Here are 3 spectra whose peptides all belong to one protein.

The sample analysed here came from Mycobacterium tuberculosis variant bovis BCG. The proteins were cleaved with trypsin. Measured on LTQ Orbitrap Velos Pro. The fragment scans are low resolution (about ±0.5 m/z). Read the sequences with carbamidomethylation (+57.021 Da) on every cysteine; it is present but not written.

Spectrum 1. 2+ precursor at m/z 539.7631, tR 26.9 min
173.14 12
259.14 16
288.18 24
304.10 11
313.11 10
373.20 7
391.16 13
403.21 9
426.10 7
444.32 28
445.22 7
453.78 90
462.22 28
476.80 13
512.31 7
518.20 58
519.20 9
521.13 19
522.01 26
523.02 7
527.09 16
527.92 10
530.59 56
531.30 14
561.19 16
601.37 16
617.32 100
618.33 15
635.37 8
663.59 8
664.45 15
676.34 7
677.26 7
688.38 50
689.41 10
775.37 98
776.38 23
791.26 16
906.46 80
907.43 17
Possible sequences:
- TAMSAVDDLR | 99%
Annotation:
617.32  y5
775.37  y7
453.78  y8²⁺
906.46  y8
518.20  y4
530.59  precursor-H2O²⁺
688.38  y6
462.22  b5
288.18  y2
776.38  y7 isotope
907.43  y8 isotope
791.26  b8
561.19  b6
618.33  y5 isotope
391.16  b4
173.14  b2
304.10  b3
689.41  y6 isotope
519.20  y4 isotope
403.21  y3
373.20  b4-H2O
676.34  b7

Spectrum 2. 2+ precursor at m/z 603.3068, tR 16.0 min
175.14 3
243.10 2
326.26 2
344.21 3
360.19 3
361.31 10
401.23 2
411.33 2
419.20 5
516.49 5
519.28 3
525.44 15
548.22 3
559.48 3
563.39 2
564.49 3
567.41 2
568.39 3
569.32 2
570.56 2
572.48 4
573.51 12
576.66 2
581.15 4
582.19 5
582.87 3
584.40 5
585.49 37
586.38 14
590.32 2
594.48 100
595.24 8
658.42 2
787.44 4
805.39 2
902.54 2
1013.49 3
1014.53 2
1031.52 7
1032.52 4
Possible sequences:
- FRDETRPER | 95%
Annotation:
594.48  precursor-H2O²⁺
1031.52  b8
419.20  b3
1032.52  b8 isotope
175.14  y1
548.22  b4
1013.49  b8-H2O
805.39  b6
658.42  y5

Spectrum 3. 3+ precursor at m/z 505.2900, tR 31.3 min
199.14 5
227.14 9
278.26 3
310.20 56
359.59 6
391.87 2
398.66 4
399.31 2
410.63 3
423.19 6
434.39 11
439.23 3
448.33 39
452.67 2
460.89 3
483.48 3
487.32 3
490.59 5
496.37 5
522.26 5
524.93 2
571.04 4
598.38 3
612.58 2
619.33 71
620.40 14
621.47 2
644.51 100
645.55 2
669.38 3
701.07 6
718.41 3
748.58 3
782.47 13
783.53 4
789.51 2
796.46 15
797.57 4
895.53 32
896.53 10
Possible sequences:
- ILFTHIAVPVM(ox)TR | 99%
Annotation:
644.51  y11²⁺
619.33  y5
310.20  y5²⁺
448.33  b8²⁺
895.53  b8
796.46  b7
620.40  y5 isotope
896.53  b8 isotope
227.14  b2
359.59  y6²⁺
423.19  y3
701.07  y12²⁺
199.14  a2
522.26  y4
398.66  b7²⁺
797.57  b7 isotope
571.04  y10²⁺
718.41  y6
439.23  b8-H2O²⁺
789.51  y7

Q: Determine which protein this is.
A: Uncharacterized protein Rv1265 (Rv1265, P9WM49).

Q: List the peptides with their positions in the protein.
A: FRDETRPER (118-126), ILFTHIAVPVMTR (152-164), TAMSAVDDLR (209-218).

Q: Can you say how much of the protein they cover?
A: The protein has 226 residues and they cover 32 of them (14%).